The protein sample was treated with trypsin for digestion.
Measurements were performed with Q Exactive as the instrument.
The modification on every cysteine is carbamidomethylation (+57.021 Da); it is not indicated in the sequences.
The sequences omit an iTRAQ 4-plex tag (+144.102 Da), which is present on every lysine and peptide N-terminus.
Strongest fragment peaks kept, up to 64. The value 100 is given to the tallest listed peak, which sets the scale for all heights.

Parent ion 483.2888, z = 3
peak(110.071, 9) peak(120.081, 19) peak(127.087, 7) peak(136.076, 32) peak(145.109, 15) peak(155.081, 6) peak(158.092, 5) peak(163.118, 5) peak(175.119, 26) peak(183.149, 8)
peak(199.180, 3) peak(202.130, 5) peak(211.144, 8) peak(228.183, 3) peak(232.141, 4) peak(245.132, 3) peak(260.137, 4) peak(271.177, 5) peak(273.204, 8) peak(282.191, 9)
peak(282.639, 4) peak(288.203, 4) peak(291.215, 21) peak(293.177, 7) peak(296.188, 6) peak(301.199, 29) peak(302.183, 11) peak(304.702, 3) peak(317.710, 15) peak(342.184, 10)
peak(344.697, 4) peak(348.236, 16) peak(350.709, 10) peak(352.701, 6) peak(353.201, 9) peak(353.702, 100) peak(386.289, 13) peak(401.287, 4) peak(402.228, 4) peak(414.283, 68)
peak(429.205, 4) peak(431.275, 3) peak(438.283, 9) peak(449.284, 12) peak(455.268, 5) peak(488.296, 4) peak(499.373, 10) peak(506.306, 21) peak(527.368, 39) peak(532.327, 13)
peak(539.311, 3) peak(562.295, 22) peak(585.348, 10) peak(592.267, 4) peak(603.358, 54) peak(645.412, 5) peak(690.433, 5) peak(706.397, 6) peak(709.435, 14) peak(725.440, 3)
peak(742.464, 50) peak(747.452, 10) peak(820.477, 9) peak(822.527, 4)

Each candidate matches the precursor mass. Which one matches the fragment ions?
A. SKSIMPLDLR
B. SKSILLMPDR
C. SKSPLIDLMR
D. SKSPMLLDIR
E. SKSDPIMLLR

Candidate E: SKSDPIMLLR. b and y ions matched in the spectrum: 4 for A, 3 for B, 3 for C, 4 for D and 11 for E.

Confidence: 99%
Fragment annotation: {"145.109": "tag ion", "158.092": "y1-NH3", "175.119": "y1", "232.141": "b1", "271.177": "y2-NH3", "288.203": "y2", "296.188": "b3²⁺", "342.184": "PIM internal", "344.697": "b4-H2O²⁺", "353.702": "b4²⁺", "401.287": "y3", "402.228": "b5²⁺", "455.268": "PIML internal", "532.327": "y4", "645.412": "y5", "706.397": "b4", "725.440": "y6-NH3", "742.464": "y6"}